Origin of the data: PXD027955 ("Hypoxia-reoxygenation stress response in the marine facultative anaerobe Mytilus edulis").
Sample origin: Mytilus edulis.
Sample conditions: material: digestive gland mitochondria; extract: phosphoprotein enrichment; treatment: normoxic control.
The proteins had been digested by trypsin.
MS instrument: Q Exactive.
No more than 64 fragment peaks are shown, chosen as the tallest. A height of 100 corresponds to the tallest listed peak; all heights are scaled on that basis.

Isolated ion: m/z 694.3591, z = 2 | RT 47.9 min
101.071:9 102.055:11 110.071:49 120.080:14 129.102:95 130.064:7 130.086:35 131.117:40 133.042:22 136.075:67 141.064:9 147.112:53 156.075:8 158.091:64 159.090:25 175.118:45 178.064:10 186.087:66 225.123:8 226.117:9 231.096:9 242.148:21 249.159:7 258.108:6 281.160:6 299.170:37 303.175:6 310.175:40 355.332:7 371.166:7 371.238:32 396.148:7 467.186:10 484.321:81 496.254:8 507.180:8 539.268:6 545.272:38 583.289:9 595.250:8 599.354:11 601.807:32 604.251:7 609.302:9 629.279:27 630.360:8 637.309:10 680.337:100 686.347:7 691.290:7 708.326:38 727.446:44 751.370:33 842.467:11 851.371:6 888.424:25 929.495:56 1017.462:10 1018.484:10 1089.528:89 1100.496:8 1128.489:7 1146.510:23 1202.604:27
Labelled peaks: 175.118: y1 +R, 371.238: y3 +PV, 484.321: y4 +L, 599.354: y5 +D, 727.446: y6 +K, 842.467: y7 +D, 929.495: y8 +S, 1089.528: y9 +C[+57.0215], 545.272: y9^2, 1202.604: y10 +L, 601.807: y10^2, 186.087: b2 +NA, 299.170: b3 +L, 1017.462: b9, 281.160: b3-H2O, 158.091: a2, 133.042: imm(C(cam))
Suggested sequence: NALC[+57.0215]SDKDLPVR
Probability correct: 90%
PTMs: carbamidomethylation on C4
Formula: C57H98N18O20S
Error: +8.0 ppm
Explained intensity: 42%
Bonds covered: 9 of 11
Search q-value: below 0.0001
Species: Mytilus edulis